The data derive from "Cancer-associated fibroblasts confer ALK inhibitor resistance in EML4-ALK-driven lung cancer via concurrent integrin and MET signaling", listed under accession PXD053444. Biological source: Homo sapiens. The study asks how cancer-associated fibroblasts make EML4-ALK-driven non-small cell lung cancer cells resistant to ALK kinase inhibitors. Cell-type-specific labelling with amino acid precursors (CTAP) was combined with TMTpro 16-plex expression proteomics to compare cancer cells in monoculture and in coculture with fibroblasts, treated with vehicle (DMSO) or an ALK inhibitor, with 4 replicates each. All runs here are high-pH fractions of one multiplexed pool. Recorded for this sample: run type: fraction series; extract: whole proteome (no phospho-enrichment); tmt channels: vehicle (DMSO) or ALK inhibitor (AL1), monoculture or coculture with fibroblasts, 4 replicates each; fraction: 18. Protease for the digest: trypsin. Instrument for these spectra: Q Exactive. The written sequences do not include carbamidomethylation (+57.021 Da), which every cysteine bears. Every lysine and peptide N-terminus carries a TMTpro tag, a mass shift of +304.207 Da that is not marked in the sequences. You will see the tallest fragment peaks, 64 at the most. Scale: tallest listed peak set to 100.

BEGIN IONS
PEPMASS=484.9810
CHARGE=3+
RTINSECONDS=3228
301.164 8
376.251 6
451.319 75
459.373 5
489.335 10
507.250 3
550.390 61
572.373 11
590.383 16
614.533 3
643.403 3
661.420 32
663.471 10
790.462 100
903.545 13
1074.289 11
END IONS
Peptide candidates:
  ALTAEIVK, almost certain
PTMs: only the fixed ones
Elemental formula: C54[13C]14H119N11[15N]4O18
Calculated mass: 1451.9209 Da
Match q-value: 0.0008
Protein: Lon protease homolog, mitochondrial (LONP1, P36776)
Position in protein: 291-298
Taxon: Homo sapiens
Neutral mass: 1451.921 Da
Ions assigned: 376.251 [b1] | 451.319 [y1] | 489.335 [b2] | 550.390 [y2] | 572.373 [b3-H2O] | 590.383 [b3] | 643.403 [b4-H2O] | 661.420 [b4] | 663.471 [y3] | 790.462 [b5] | 903.545 [b6]